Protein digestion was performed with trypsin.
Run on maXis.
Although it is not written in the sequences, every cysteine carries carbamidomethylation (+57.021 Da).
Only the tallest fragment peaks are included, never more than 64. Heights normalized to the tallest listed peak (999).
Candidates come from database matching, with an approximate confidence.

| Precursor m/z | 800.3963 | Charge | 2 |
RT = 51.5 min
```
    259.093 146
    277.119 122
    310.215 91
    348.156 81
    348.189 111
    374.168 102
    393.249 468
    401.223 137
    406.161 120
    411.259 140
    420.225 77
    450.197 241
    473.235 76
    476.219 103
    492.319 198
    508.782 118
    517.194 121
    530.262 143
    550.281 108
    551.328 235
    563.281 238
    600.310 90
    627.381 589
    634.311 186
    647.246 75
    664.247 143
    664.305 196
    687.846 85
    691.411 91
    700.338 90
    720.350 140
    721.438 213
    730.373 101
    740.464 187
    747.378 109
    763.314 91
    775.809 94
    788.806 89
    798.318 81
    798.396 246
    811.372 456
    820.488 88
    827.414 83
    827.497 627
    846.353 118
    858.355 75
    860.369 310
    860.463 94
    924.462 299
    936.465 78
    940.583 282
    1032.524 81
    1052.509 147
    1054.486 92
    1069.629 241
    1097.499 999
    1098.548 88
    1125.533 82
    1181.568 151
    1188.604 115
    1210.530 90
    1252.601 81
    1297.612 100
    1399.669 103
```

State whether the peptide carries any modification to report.
Yes, specifically oxidation on M10.

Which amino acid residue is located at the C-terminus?
It is arginine (R).

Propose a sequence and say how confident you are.
SIFAEQLFDM(+15.99)LNR [near certain, 99%]

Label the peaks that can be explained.
811.372 (y6); 924.462 (y7); 664.305 (y5); 1181.568 (y9); 1052.509 (y8); 530.262 (b5-H2O); 401.223 (b4-H2O); 1188.604 (y10-CH4SO); 348.189 (b3); 747.378 (y6-CH4SO); 1399.669 (y11); 860.463 (y7-CH4SO); 700.338 (y11²⁺); 600.310 (y5-CH4SO); 1252.601 (y10); 936.465 (b8)

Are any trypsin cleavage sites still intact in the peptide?
No.